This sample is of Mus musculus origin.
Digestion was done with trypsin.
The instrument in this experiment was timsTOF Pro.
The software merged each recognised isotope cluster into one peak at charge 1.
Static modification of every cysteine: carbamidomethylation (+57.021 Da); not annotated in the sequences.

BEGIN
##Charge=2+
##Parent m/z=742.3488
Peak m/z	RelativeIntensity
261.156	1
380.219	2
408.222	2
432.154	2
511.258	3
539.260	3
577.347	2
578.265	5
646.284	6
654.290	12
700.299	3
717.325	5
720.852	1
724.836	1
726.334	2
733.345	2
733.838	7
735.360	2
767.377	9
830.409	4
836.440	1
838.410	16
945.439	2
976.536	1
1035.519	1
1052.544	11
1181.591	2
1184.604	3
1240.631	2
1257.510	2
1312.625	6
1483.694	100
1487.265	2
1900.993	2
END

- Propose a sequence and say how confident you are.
  1. GNMEK[hydroxyisobutyryl]AIDMFNK (prob. 90%)

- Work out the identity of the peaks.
  261.156  y2
408.222  y3
432.154  b4
539.260  y4
646.284  b5
654.290  y5
700.299  b6-NH3
717.325  b6
733.345  precursor-H2O++
733.838  precursor-NH3++
767.377  y6
830.409  b7
838.410  y7
945.439  b8
1035.519  y8-NH3
1052.544  y8
1181.591  y9
1312.625  y10
1483.694  precursor

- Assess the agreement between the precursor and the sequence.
  Expected m/z 742.3496; deviation -1.1 ppm.